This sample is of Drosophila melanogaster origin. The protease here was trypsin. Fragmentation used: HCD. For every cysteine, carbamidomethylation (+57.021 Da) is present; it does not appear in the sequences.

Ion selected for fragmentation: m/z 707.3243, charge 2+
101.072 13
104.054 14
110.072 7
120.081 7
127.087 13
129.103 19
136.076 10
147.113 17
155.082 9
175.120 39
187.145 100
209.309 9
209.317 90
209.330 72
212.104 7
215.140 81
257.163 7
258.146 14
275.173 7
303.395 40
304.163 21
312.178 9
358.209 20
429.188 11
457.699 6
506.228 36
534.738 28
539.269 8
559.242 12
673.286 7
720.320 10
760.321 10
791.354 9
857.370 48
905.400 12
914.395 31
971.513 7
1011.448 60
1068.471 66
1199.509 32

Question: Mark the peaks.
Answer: 175.12 (y(1) +R) | 312.18 (y(2) +H) | 559.24 (y(4) +CS) | 673.29 (y(5) +N) | 760.32 (y(6) +S) | 857.37 (y(7) +P) | 429.19 (y(7)(2+)) | 914.40 (y(8) +G) | 457.70 (y(8)(2+)) | 1011.45 (y(9) +P) | 506.23 (y(9)(2+)) | 1068.47 (y(10) +G) | 534.74 (y(10)(2+)) | 1199.51 (y(11) +M) | 215.14 (b(2) +TL) | 539.27 (b(6)-H2O) | 187.15 (a(2)) | 127.09 (internal GP-CO) | 155.08 (internal GP) | 212.10 (internal GPG) | 104.05 (immonium M) | 110.07 (immonium H)

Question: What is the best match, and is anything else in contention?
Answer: TLMGPGPSNCSHR (high, 99%)

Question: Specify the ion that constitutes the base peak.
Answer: What appears at m/z 187.145 is a(2), namely the first 2 residues (TL), charge 1+, minus CO.

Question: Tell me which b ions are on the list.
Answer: b2.